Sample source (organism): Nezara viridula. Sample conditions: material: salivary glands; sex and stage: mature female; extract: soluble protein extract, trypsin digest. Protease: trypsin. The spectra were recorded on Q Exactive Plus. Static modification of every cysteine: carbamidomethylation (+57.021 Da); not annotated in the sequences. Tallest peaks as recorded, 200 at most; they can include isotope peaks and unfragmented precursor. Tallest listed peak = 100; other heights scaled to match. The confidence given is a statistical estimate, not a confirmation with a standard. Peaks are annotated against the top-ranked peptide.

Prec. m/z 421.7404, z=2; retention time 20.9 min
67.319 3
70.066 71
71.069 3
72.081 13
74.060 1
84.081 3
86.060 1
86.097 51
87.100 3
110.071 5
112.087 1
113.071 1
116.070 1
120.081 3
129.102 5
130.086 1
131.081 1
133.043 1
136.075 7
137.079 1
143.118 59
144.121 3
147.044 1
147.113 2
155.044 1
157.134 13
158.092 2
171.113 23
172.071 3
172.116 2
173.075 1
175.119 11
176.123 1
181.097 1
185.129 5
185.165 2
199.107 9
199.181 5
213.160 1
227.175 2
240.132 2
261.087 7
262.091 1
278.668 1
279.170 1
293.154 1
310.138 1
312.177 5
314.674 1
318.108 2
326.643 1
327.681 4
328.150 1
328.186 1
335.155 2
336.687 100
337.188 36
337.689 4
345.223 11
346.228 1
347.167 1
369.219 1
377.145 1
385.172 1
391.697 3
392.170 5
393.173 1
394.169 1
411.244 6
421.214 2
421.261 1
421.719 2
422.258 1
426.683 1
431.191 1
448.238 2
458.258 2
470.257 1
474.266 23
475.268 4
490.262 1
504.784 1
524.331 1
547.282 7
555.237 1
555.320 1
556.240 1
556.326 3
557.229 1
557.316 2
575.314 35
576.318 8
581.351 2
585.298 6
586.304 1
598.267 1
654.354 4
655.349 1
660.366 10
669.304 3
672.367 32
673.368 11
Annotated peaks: 175.119 is y1+ | 345.223 is y3+ | 474.266 is y4+ | 575.314 is y5+ | 672.367 is y6+ | 336.687 is y6++ | 171.113 is b2+ | 158.092 is y1-NH3+ | 654.354 is y6-H2O+ | 327.681 is y6-H2O++ | 143.118 is a2+ | 181.097 is internal-PT-H2O | 199.107 is internal-PT | 310.138 is internal-PTE-H2O | 328.150 is internal-PTE | 385.172 is internal-PTEG | 70.066 is Imm-P | 74.060 is Imm-T | 86.097 is Imm-L/I | 112.087 is Imm-R-NH3 | 71.069 is Imm-P 13C | 87.100 is Imm-L/I 13C | 144.121 is a2+ 13C | 172.116 is b2+ 13C | 176.123 is y1+ 13C | 328.186 is y6-H2O++ 13C | 337.188 is y6++ 13C | 337.689 is y6++ 13C2 | 346.228 is y3+ 13C | 475.268 is y4+ 13C | 576.318 is y5+ 13C | 673.368 is y6+ 13C
Ranking:
* GLPTEGIR | 65%
* GIPTEGIR | 35%
The I/L forms fit the peaks equally well.